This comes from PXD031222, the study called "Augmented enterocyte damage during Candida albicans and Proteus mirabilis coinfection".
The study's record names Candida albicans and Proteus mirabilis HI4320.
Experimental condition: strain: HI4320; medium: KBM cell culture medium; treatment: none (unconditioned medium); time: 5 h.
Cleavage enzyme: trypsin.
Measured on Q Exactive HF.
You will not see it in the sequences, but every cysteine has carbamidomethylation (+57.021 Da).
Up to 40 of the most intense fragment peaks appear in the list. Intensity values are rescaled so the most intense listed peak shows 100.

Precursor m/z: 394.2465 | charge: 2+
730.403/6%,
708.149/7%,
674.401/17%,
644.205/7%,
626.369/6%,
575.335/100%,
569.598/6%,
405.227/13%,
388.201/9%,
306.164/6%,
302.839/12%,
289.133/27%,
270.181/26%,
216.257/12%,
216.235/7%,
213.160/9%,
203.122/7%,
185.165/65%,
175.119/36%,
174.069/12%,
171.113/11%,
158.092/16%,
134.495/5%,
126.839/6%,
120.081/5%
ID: LVGLVMR (prob. 99%)
Theoretical neutral mass: 786.4786 Da
Precursor mass error: -0.2 ppm
Intensity explained: 77%
Bond coverage: 6 of 6
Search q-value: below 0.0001
Protein match: Aminomethyltransferase (gcvT, B4F0N9)
Position in protein: 281-287
Protein's organism: Proteus mirabilis
Measured neutral mass: 786.478 Da
Order taken from the database: none
Peaks accounted for: 575.335 -> y5 | 185.165 -> a2 | 175.119 -> y1 | 289.133 -> y2-NH3 | 270.181 -> b3 | 674.401 -> y6 | 158.092 -> y1-NH3 | 405.227 -> y3 | 171.113 -> int(GL) | 388.201 -> y3-NH3 | 213.160 -> b2 | 306.164 -> y2